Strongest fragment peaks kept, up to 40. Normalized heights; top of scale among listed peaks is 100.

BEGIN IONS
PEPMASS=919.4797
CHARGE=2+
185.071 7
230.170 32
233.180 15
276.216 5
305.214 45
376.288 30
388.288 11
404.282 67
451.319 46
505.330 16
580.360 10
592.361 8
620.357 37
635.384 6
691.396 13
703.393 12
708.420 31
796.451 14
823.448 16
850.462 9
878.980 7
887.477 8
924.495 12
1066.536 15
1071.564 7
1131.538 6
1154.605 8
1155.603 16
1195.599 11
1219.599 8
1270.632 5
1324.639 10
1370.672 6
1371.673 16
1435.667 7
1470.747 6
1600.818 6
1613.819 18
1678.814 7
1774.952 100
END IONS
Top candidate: (+304.21)-VTDM(+15.99)FTDQEK(+304.21) [99%]
Calculated monoisotopic mass: 1836.9425 Da | Intensity explained: 56% | Bond coverage: 9 of 9 | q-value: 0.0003 | Source protein: Coiled-coil domain-containing protein 90B, mitochondrial (Ccdc90b, Q8C3X2) | Organism: Mus musculus
Explained peaks: {"y1 +K(+304.21)": 451.319, "y2 +E": 580.360, "y3 +Q": 708.420, "y4 +D": 823.448, "y5 +T": 924.495, "y6 +F": 1071.564, "b1 +(+304.21)-V": 404.282, "b2 +T": 505.330, "b3 +D": 620.357, "y3-NH3": 691.396, "y7-CH4SO": 1154.605, "y9-CH4SO": 1370.672, "b4-CH4SO": 703.393, "b5-CH4SO": 850.462, "b7-CH4SO": 1066.536, "a1": 376.288, "a3": 592.361, "parent-CH4SO++": 887.477, "intact tag": 305.214}

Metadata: The sample was sourced from Mus musculus. Conditions of this sample: strain: C57BL/6J; genotype: wild type; mixed in run: ages 6, 15, 24 and 30 months. The proteins underwent trypsin digestion. These spectra were measured on Orbitrap Fusion Lumos.